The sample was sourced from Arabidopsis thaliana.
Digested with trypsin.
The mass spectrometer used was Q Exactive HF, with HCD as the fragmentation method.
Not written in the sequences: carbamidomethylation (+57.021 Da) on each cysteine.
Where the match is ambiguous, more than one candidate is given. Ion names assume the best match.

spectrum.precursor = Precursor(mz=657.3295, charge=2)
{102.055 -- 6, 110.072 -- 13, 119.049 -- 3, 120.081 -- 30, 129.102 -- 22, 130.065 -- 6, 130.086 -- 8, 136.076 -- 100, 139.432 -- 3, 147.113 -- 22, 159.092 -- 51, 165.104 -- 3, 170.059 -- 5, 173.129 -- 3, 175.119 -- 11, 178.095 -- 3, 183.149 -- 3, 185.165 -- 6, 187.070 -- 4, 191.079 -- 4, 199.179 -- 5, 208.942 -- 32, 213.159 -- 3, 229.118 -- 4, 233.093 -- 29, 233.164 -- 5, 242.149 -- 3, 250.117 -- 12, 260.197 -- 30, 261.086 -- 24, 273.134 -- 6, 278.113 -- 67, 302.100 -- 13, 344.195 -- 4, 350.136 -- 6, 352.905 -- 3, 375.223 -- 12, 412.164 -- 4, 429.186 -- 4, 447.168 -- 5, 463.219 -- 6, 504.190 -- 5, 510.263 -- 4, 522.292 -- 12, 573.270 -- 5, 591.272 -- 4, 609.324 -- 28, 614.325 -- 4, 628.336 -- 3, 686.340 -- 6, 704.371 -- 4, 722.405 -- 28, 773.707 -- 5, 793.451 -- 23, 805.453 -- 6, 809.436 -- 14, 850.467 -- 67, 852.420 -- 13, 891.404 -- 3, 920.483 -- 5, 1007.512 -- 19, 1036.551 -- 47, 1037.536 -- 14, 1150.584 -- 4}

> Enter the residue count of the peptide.
11 residues long.

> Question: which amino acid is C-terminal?
Lysine (K).

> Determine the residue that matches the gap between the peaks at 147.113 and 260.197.
Delta = 113.084; match: leucine or isoleucine (L/I) (residue mass 113.084).

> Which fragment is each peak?
immonium Y 136.076, b2+ 278.113, y8+ 850.467, immonium W 159.092, y9+ 1036.551, y2+ 260.197, immonium F 120.081, y6+ 722.405, y5+ 609.324, b2-NH3+ 261.086, y7+ 793.451, y1+ 147.113, y1-H2O+ 129.102, y3+ 375.223, a2+ 250.117, y4+ 522.292, y1-NH3+ 130.086, int. LSFD 463.219, int. SFD 350.136, b3-NH3+ 447.168, b4-NH3+ 504.190, int. DI 229.118, y9-NH3++ 510.263, y10+ 1150.584, int. NWGA 429.186, int. GAL 242.149

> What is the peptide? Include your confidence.
1. YNWGALSFDIK: 0.99
Likely also present: HSLLGASGEISDFQEILR (3+), giving y1+ 175.119, y6+ 805.453, b9+ 852.420, y7+ 920.483, y8+ 1007.512